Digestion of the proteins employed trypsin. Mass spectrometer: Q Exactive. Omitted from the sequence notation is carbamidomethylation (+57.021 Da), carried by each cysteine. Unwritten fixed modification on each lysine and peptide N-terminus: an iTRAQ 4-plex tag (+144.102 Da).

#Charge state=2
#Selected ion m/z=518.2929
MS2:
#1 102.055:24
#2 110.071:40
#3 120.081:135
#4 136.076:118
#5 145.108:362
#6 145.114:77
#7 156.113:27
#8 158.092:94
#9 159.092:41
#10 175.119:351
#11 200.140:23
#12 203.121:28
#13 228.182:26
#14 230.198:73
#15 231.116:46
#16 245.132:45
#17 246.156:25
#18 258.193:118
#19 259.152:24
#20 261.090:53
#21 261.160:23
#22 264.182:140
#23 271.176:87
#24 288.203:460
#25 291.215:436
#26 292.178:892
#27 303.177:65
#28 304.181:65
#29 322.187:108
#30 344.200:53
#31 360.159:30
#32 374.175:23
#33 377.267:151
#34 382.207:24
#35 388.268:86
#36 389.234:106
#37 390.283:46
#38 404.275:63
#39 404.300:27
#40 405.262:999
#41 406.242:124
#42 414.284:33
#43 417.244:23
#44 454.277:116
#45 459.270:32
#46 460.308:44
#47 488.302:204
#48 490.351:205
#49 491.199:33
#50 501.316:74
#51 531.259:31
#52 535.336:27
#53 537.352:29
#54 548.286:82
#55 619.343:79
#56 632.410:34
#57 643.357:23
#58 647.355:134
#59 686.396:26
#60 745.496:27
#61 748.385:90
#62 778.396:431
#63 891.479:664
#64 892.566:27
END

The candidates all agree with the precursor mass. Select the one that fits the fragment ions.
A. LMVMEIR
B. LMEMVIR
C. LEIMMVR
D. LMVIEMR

A, LMVMEIR.

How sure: high, 99%
Peak assignments: imm. E = 102.055, intact tag = 145.108, y1-NH3 = 158.092, y1 = 175.119, a1 = 230.198, b1 = 258.193, y2-NH3 = 271.176, y2 = 288.203, internal VME = 360.159, internal MEI = 374.175, b2 = 389.234, y3 = 417.244, a3 = 460.308, b3 = 488.302, internal MVME = 491.199, y4-NH3 = 531.259, y4 = 548.286, b4 = 619.343, y5 = 647.355, b5 = 748.385, y6 = 778.396